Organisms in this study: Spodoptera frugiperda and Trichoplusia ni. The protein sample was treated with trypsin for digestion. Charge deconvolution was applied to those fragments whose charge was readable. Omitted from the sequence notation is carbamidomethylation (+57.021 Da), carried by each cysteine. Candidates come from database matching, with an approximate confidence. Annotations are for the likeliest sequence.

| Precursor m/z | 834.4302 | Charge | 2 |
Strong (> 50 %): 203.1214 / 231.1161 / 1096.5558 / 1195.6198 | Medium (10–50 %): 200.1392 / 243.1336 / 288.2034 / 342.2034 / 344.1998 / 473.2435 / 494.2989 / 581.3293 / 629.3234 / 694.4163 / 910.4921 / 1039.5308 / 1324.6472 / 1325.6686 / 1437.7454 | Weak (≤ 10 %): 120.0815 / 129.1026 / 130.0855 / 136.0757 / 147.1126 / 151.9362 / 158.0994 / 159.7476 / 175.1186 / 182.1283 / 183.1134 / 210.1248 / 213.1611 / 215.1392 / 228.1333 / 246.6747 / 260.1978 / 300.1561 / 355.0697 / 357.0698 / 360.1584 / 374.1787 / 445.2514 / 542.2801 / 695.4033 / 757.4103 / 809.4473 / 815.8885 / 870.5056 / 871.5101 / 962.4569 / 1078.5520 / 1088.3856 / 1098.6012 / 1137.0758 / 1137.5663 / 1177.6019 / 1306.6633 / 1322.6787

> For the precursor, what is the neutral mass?
The neutral mass is 1666.846 Da, from (m/z − 1.00728) × 2.

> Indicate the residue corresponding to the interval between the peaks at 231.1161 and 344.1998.
The match is leucine or isoleucine (L/I): gap 113.0837, residue mass 113.0841.

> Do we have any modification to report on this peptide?
No, there is none to report.

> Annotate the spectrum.
y10 = 1096.5558 | b2 = 231.1161 | y11 = 1195.6198 | a2 = 203.1214 | int LE = 243.1336 | y12 = 1324.6472 | b3 = 344.1998 | b4 = 473.2435 | y8 = 910.4921 | int VLE = 342.2034 | y13 = 1437.7454 | y6 = 694.4163 | y9 = 1039.5308 | y4 = 494.2989 | b6 = 629.3234 | y5 = 581.3293 | y12-H2O = 1306.6633 | int LE-CO = 215.1392 | y7 = 809.4473 | y2 = 260.1978 | int VL = 213.1611 | y10-H2O = 1078.5520 | y1 = 147.1126 | a4 = 445.2514 | y1-H2O = 129.1026 | y11-H2O = 1177.6019 | Imm-F = 120.0815 | y1-NH3 = 130.0855

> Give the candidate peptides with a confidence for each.
1. MVLEVGETDLSSFLK | high

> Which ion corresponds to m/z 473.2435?
For m/z 473.2435, the assignment is b4: the first 4 residues (MVLE), charge 1+.

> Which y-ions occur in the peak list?
y1, y2, y4, y5, y6, y7, y8, y9, y10, y11, y12 and y13.

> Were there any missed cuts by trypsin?
No missed sites.